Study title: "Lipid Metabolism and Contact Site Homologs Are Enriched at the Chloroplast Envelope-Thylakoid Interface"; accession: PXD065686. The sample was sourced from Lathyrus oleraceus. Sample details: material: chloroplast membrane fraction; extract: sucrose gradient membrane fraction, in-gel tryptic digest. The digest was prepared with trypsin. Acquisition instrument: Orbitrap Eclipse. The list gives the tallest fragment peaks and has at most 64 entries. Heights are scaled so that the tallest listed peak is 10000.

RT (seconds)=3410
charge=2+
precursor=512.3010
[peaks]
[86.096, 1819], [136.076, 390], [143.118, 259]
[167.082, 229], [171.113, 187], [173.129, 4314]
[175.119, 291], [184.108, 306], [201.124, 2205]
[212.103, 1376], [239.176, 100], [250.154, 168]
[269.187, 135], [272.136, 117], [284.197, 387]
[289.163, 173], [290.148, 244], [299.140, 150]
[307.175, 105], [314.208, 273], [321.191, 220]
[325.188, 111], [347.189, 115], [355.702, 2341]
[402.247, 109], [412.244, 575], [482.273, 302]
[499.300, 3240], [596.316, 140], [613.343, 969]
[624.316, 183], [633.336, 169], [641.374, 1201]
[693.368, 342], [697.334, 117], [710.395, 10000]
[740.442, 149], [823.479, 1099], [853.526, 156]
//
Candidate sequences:
#1 SIIPNPINR (0.99)
Modified residues: none
Calculated monoisotopic mass: 1022.5873 Da
Bond coverage: 7 of 8
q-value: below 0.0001
Residues whose order the peaks leave open: S1-I2
Peak labels: 86.096 = immonium L/I, 173.129 = a2, 175.119 = y1, 184.108 = int. PN-CO, 201.124 = b2, 212.103 = int. PN, 250.154 = y4(2+), 272.136 = y2-NH3, 289.163 = y2, 307.175 = y5(2+), 314.208 = b3, 325.188 = int. IPN, 347.189 = y6-NH3(2+), 355.702 = y6(2+), 402.247 = y3, 412.244 = y7(2+), 482.273 = y4-NH3, 499.300 = y4, 596.316 = y5-NH3, 613.343 = y5, 693.368 = y6-NH3, 710.395 = y6, 823.479 = y7
Likely interfering peptide: AVLVPALQGR [z=2] - 171.113 = b2, 284.197 = b3, 641.374 = y6, 740.442 = y7, 853.526 = y8